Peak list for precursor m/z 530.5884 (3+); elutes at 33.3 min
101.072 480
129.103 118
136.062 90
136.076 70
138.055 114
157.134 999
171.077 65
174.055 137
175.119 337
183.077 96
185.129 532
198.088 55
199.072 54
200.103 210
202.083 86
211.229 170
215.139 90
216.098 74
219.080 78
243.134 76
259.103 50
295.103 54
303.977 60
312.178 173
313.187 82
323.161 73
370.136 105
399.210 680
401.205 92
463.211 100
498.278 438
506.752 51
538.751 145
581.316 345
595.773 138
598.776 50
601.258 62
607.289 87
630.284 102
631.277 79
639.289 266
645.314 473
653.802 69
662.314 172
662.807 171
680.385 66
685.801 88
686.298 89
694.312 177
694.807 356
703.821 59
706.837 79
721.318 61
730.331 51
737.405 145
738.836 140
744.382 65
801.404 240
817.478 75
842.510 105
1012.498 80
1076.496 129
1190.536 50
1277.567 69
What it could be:
1) LAQSNGW[Dioxidation]GVM[Oxidation]VSHR | 0.90
Modifications: dioxidation on W7 and oxidation on M10 | Molecular formula: C66H104N22O22S | Calculated monoisotopic mass: 1588.7416 Da | Error: +1.1 ppm | Share of listed intensity explained: 74% | Bonds covered: 12 of 13 | Precursor neutral mass: 1588.743 Da | Order not fixed by the main ion series: G6-W7
Ions assigned: 101.072 immonium Q, 157.134 a2, 175.119 y1, 185.129 b2, 198.088 internal-QS-H2O, 200.103 internal-AQ, 202.083 internal-SN, 216.098 internal-QS, 259.103 internal-SNG, 312.178 y2, 313.187 b3, 323.161 y5^2, 399.210 y3, 401.205 y7^2, 498.278 y4, 506.752 y9-CH4SO^2, 538.751 y9^2, 581.316 y5-CH4SO, 595.773 y10^2, 607.289 y11-CH4SO^2, 630.284 y11-H2O^2, 639.289 y11^2, 645.314 y5, 680.385 y6-CH4SO, 694.312 y12-H2O^2, 694.807 y12-NH3^2, 706.837 y13-CH4SO^2, 737.405 y7-CH4SO, 738.836 y13^2, 744.382 y6, 801.404 y7, 1012.498 y9-CH4SO, 1076.496 y9, 1190.536 y10, 1277.567 y11

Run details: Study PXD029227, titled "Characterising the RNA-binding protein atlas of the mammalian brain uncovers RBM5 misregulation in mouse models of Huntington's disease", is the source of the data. In terms of species, the sample is from Mus musculus. Recorded for this sample: material: brain hemisphere dissociated cells; genotype: wild type (R6/2 littermate); treatment: UV cross-linked (254 nm); extract: oligo(dT) pull-down of RNA-bound peptides; method: Q Exactive HF, C18 nanoLC, DDA. Proteins were cut into peptides with trypsin. The fragments were produced by HCD.